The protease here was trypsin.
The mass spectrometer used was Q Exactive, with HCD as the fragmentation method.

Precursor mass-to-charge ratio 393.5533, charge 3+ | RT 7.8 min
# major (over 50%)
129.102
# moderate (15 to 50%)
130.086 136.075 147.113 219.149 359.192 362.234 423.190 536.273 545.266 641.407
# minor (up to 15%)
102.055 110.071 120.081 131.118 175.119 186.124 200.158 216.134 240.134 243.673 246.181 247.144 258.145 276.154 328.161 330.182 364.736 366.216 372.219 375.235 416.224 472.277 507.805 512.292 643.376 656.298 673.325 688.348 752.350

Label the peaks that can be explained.
129.102 = y1-18, 147.113 = y1, 130.086 = y1-17, 423.190 = y3, 536.273 = y4, 359.192 = y3-64, 472.277 = y4-64, 643.376 = b6, 372.219 = p-64^3, 186.124 = b2, 258.145 = y2-18, 752.350 = y6, 276.154 = y2, 102.055 = imm(E), 688.348 = y6-64

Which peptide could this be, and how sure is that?
GKKLSEIM[Oxidation]EK (confidence 0.99)

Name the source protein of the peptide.
Adenylate kinase isoenzyme 1 (AK1, P00568), residues 54 to 63.

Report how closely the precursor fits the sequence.
Since the calculated m/z is 393.5532, the error works out to +0.3 ppm.

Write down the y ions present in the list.
y1, y2, y3, y4 and y6.